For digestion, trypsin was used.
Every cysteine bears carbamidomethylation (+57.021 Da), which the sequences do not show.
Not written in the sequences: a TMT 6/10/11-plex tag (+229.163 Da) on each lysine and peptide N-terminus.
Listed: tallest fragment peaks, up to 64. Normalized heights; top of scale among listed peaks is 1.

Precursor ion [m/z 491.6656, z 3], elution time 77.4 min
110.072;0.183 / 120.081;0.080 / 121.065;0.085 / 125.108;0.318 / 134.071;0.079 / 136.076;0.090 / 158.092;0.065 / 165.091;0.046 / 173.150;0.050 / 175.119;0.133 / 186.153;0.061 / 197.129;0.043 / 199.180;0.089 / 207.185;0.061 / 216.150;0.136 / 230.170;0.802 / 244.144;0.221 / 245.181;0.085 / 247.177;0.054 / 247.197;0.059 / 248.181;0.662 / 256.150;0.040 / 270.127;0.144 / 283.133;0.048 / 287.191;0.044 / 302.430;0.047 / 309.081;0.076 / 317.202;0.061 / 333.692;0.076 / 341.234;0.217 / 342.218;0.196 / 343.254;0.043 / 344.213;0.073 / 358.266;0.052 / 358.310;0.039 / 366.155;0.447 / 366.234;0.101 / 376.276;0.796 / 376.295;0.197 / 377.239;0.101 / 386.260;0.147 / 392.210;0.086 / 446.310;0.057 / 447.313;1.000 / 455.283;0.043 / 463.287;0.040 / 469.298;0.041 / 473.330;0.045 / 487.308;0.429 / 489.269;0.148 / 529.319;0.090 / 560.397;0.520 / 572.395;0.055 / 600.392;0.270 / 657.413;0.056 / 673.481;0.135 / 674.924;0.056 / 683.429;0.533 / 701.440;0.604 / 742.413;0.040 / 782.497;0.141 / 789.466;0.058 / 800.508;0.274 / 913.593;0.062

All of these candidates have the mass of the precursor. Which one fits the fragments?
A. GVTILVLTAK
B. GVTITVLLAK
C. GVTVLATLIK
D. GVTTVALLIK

B, that is, GVTITVLLAK.

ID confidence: 0.99
Peak annotations:
230.17	whole tag
287.19	b_1
358.27	a_2
376.28	y_1
386.26	b_2
447.31	y_2
469.30	b_3-H2O
487.31	b_3
560.40	y_3
572.40	a_4
600.39	b_4
673.48	y_4
683.43	b_5-H2O
701.44	b_5
782.50	b_6-H2O
800.51	b_6
913.59	b_7